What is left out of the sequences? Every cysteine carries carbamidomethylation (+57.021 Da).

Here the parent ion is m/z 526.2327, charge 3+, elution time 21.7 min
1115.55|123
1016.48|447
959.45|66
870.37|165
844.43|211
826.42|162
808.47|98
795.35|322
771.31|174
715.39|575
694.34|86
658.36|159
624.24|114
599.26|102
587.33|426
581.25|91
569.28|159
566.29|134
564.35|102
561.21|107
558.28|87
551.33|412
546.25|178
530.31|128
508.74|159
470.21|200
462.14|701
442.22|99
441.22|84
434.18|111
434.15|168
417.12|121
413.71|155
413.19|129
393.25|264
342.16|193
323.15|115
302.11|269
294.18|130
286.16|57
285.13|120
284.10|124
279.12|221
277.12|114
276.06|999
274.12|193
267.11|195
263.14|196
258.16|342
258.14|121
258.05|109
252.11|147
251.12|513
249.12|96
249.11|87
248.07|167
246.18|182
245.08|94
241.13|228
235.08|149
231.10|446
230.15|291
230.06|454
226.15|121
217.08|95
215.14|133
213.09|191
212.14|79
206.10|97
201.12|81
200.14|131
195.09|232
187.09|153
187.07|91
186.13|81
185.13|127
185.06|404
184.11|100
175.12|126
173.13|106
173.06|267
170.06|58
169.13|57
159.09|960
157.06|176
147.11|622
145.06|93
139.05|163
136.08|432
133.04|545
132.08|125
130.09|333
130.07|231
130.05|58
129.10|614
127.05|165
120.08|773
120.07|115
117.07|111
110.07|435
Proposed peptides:
1. CDWVGDEGAGHFVK [99%]
Mods: only the fixed ones
Elemental formula: C69H97N19O22S
Protein match: 6-phosphogluconate dehydrogenase, decarboxylating (PGD, P52209)
Protein positions: 171-184
Observed mass: 1575.676 Da
Peptide ends: one end was not made by the enzyme
Annotation: 147.11 -> y_1; 246.18 -> y_2; 393.25 -> y_3; 530.31 -> y_4; 587.33 -> y_5; 658.36 -> y_6; 715.39 -> y_7; 844.43 -> y_8; 1016.48 -> y_10; 508.74 -> y_10 2+; 1115.55 -> y_11; 558.28 -> y_11 2+; 276.06 -> b_2; 462.14 -> b_3; 561.21 -> b_4; 129.10 -> y_1-H2O; 130.09 -> y_1-NH3; 826.42 -> y_8-H2O; 413.71 -> y_8-H2O 2+; 258.05 -> b_2-H2O; 133.04 -> a_1; 248.07 -> a_2; 434.15 -> a_3; 145.06 -> internal-GD-CO; 173.06 -> internal-GD; 187.07 -> internal-EG; 195.09 -> internal-GH; 217.08 -> internal-DE-CO; 245.08 -> internal-DE; 258.16 -> internal-WV-CO; 274.12 -> internal-DW-CO; 285.13 -> internal-HF; 286.16 -> internal-WV; 302.11 -> internal-DW; 323.15 -> internal-GAGH; 342.16 -> internal-GHF; 413.19 -> internal-AGHF; 441.22 -> internal-GHFV; 110.07 -> imm H; 120.08 -> imm F; 159.09 -> imm W

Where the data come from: The sample was taken from Homo sapiens. Peptides were generated by digestion with trypsin. The measurements were made on Q Exactive HF.